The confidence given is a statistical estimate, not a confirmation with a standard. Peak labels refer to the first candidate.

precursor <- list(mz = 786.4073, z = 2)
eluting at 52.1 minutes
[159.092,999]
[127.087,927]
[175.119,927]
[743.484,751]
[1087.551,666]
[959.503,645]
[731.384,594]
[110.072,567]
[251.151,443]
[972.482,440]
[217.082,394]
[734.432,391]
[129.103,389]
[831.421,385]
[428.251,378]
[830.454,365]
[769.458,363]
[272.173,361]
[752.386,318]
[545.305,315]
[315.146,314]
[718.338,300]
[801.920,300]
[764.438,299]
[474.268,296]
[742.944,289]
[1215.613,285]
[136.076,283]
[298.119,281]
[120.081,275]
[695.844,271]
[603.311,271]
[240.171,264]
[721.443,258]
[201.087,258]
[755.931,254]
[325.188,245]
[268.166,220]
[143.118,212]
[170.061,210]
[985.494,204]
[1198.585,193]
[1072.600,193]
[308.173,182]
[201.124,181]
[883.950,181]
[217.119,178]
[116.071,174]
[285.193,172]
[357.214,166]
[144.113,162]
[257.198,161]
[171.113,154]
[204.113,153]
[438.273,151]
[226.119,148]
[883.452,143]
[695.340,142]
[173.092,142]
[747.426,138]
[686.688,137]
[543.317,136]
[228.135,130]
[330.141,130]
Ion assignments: {"175.119": "y1 +R", "474.268": "y4 +AVE", "545.305": "y5 +A", "731.384": "y6 +W", "830.454": "y7 +V", "959.503": "y8 +E", "1087.551": "y9 +Q", "1215.613": "y10 +Q", "171.113": "b2 +AV", "1198.585": "y10-NH3", "143.118": "a2", "159.092": "W immonium"}
Match: AVWQQEVWAAVER
Reliability: 0.99
Not ruled out: none
Modifications: none | Chemical formula: C72H106N20O20 | Calculated monoisotopic mass: 1570.7892 Da | Backbone bonds with an ion: 9 of 12 | Protein: 2-oxoglutarate:ferredoxin oxidoredutase alpha subunit (forA, A0A0S4KPW9) | Residues: 275-287 | Species: Candidatus Nitrospira | Cleavage: one end was not made by the enzyme

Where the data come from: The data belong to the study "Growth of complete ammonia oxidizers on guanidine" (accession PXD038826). Taxonomy: Candidatus Nitrospira inopinata. Proteomics of the comammox bacterium Nitrospira inopinata grown on guanidine or ammonium as sole substrate. The design compares protein expression between the two substrate treatments, with replicate cultures. Enzyme: trypsin. Mass spectrometer: Q Exactive HF. Fragmentation method: HCD.